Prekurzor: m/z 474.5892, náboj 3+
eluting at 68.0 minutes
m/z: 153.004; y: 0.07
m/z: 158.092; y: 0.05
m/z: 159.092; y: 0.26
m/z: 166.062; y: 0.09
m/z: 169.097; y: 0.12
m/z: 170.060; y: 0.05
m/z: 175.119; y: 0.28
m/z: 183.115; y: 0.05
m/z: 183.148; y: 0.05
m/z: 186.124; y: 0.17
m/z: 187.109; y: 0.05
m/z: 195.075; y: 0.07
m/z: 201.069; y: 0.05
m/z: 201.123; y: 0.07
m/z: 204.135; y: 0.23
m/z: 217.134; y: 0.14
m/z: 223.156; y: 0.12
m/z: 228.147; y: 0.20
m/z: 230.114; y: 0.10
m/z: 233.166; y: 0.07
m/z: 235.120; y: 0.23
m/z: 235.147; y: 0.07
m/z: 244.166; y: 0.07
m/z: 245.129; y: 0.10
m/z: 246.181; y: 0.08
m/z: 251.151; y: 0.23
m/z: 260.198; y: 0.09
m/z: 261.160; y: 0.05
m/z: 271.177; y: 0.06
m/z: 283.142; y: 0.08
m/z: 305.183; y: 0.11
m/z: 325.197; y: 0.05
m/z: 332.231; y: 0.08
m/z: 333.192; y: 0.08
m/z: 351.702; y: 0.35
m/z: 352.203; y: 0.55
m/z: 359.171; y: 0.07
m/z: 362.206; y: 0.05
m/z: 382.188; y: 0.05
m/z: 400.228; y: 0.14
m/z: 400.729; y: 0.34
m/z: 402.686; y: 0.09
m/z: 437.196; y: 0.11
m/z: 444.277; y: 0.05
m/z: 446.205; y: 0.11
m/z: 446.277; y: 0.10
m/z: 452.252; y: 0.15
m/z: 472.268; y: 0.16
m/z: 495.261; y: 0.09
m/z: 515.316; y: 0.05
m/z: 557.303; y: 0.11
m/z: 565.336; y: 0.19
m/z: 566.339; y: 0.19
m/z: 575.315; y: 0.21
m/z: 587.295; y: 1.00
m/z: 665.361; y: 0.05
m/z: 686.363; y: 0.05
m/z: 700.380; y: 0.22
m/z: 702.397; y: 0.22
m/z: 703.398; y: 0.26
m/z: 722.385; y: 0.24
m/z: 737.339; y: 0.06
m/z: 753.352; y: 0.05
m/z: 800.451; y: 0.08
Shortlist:
1) RAPFDLFENKK[+57.0215] - 0.70
2) RAPFDLFENK[+57.0215]K - 0.05
Measured neutral mass: 1420.746 Da
Annotated peaks under the best match: y1-H2O 186.12 | y1-NH3 187.11 | y1 204.14 | b2 228.15 | b3 325.20 | y2 332.23 | a4 444.28 | y3 446.28 | b4 472.27 | y4-H2O 557.30 | y4 575.32 | b5 587.30 | b6 700.38 | y5 722.39

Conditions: The sample originates from Bombyx mori. The sample: material: whole animal; time: egg, freshly laid (white); stage: egg. Cleavage enzyme: trypsin. Acquired on Orbitrap Exploris 480 with HCD.